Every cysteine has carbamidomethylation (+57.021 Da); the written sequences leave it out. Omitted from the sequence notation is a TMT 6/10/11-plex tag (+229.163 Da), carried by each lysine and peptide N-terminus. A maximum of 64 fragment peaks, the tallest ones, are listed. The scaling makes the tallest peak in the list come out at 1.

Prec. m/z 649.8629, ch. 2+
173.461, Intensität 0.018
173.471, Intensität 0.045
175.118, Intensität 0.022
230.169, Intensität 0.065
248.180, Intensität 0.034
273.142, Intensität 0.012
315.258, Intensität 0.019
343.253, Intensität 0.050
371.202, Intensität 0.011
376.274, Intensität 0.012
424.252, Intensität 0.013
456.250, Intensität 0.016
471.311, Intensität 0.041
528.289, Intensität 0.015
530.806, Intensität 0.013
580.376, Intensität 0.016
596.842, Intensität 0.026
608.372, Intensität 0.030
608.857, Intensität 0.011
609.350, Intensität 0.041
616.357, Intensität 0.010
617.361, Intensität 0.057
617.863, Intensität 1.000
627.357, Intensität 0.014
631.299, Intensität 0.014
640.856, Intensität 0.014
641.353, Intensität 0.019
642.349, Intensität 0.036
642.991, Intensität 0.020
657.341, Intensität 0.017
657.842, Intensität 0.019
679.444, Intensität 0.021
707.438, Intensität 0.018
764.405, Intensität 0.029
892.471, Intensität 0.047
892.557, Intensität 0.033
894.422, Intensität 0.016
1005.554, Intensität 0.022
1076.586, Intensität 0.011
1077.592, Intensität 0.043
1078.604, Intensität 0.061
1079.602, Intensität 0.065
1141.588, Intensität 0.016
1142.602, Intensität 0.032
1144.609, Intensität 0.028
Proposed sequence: LQHVGM(+15.99)VGGR [strong, 90%]
PTMs: oxidation on M6
Monoisotopic mass: 1297.7128 Da
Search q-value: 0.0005
Protein match: Fatty acid synthase subunit beta (CTHT_0037750, G0S867)
Location: 1656-1665
Species: Chaetomium thermophilum
Observed mass: 1297.711 Da
Assigned peaks: 175.118 y1, 230.169 cleaved tag, 315.258 a1, 343.253 b1, 371.202 y4-NH3, 456.250 b6 2+, 471.311 b2, 528.289 y6-CH4SO, 580.376 a3, 608.372 b3, 617.863 prec-CH4SO 2+, 627.357 y7-CH4SO, 640.856 prec-H2O 2+, 641.353 prec-NH3 2+, 679.444 a4, 707.438 b4, 892.471 y9-CH4SO

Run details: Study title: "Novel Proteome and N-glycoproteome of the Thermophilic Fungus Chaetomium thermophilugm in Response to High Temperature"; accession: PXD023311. Sample: Thermochaetoides thermophila. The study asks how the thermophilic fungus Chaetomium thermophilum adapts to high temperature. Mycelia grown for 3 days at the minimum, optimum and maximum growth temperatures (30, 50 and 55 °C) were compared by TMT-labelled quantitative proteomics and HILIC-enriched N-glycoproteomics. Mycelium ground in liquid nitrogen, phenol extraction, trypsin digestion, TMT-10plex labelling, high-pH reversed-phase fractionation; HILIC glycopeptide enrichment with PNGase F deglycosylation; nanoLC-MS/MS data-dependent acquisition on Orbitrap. Experimental condition: strain: CGMCC 3.17990; material: mycelium; medium: CCM medium; time: 3 days growth; temperature: 30, 50 and 55 °C mixed in one TMT set; fraction: 6. The protein sample was treated with trypsin for digestion. Run on Q Exactive Plus, fragmented with HCD.